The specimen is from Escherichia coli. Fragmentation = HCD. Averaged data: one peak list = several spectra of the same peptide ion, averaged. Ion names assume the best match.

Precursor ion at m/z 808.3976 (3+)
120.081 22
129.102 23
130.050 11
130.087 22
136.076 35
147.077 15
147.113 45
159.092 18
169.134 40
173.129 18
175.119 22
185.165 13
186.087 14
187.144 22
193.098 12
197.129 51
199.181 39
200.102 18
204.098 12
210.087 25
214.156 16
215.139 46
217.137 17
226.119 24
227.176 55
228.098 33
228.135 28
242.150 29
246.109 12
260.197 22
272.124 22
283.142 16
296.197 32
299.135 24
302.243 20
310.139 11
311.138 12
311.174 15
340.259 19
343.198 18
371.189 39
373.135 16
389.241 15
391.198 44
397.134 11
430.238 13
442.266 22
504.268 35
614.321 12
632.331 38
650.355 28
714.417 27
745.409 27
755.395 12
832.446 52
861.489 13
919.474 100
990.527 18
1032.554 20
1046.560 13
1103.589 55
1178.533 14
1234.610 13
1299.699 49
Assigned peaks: 129.102 is y_1-H2O | 130.087 is y_1-NH3 | 147.113 is y_1 | 187.144 is a_2 | 197.129 is b_2-H2O | 215.139 is b_2 | 260.197 is y_2 | 296.197 is b_3-H2O | 373.135 is internal QDE | 389.241 is y_3 | 442.266 is b_4 | 504.268 is y_4 | 614.321 is y_5-H2O | 632.331 is y_5 | 745.409 is y_6 | 755.395 is b_8-NH3 | 832.446 is y_7 | 919.474 is y_8 | 1032.554 is y_9 | 1234.610 is y_11
Match: LTVQATTGTNSDSDLSSIQDEIK (prob. 0.99)